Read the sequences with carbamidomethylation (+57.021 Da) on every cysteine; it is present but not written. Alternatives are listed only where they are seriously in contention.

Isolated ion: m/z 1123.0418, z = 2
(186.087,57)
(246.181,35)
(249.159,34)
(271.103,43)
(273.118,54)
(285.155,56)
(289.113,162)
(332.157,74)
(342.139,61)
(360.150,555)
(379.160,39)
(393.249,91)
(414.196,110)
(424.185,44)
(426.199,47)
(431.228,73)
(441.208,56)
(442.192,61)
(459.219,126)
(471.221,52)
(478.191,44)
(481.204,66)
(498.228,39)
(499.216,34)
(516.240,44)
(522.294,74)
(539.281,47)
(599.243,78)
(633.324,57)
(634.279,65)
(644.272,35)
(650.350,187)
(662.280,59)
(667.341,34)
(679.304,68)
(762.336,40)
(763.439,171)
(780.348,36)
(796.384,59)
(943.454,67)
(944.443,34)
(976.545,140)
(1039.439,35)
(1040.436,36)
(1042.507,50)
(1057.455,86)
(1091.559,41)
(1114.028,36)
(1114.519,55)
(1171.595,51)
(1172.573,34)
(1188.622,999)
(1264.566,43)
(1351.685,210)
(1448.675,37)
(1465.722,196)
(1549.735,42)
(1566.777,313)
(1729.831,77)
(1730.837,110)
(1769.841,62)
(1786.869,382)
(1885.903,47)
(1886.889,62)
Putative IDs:
  SSNAVGYTNYPDNVIQEFVK (99%)
PTMs: none
Precursor error: -0.4 ppm
Intensity explained: 84%
Bond coverage: 15 of 19
From protein: Pyruvate carboxylase (BATR1942_05205, A0ABM5LVT0)
Position in protein: 617-636
Organism: Bacillus atrophaeus
Measured neutral mass: 2244.069 Da
Residues whose order the peaks leave open: S1-N3, N13-V14, V19-K20
Annotated peaks: 1188.622 is y10; 360.150 is b4; 1786.869 is y15; 1566.777 is y13; 1351.685 is y11; 1465.722 is y12; 650.350 is y5; 763.439 is y6; 289.113 is b3; 976.545 is y8; 459.219 is b5; 1730.837 is y14 isotope; 393.249 is y3; 1057.455 is b10; 1729.831 is y14; 522.294 is y4; 332.157 is a4; 679.304 is b7; 1769.841 is y15-NH3; 342.139 is b4-H2O; 442.192 is b5-NH3; 662.280 is b7-NH3; 186.087 is internal-NA; 633.324 is y5-NH3; 441.208 is b5-H2O; 285.155 is internal-NAV; 1114.519 is precursor-NH3++; 273.118 is internal-SNA; 1171.595 is y10-NH3; 539.281 is internal-PDNVI; 426.199 is internal-PDNV; 516.240 is b6; 271.103 is b3-H2O; 1549.735 is y13-NH3; 1091.559 is y9; 762.336 is b8-H2O; 498.228 is b6-H2O; 379.160 is internal-YTN; 780.348 is b8; 1114.028 is precursor-H2O++; 1040.436 is b10-NH3; 246.181 is y2; 1039.439 is b10-H2O; 667.341 is y11-H2O++; 499.216 is b6-NH3

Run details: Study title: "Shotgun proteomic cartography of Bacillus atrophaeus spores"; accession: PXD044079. The specimen is from Bacillus atrophaeus ATCC 9372. Sample details: strain: ATCC 9372; material: spores; extract: SDS-PAGE single band, trypsin digest. Protease: trypsin. The instrument in this experiment was Q Exactive HF.